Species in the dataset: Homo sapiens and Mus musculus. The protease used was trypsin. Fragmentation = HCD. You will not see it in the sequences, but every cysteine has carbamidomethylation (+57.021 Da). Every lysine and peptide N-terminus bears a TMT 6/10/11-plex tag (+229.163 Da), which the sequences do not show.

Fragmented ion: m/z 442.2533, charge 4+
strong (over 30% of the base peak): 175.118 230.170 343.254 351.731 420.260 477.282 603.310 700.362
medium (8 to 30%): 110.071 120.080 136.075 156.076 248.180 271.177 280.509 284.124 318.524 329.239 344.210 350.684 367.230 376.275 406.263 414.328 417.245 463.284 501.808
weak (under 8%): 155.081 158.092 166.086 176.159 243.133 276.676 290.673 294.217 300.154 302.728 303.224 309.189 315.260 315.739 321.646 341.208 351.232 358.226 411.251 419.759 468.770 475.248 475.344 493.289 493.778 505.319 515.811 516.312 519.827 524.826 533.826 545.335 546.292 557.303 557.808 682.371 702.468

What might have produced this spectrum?
KDHNIPGELER
Match confidence: very high

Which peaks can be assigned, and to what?
imm H: 110.071
PG internal: 155.081
y1-NH3: 158.092
y1: 175.118
intact tag: 230.170
EL internal: 243.133
b3+++: 280.509
PGE internal: 284.124
b1++: 294.217
GEL internal: 300.154
b4+++: 318.524
y6++: 350.684
b2++: 351.731
b3-H2O++: 411.251
y3: 417.245
b3++: 420.260
b4-NH3++: 468.770
b4++: 477.282
b5++: 533.826
y4: 546.292
y5: 603.310
y6: 700.362

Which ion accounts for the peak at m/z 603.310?
m/z 603.310 is identified as y5, representing the last 5 residues (GELER), charge 1+.

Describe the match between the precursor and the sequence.
By calculation the m/z is 442.2545, which means an error of -2.7 ppm.

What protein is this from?
Myosin-10 (MYH10, P35580, Homo sapiens), residues 206 to 216 (shared; other genes: 1).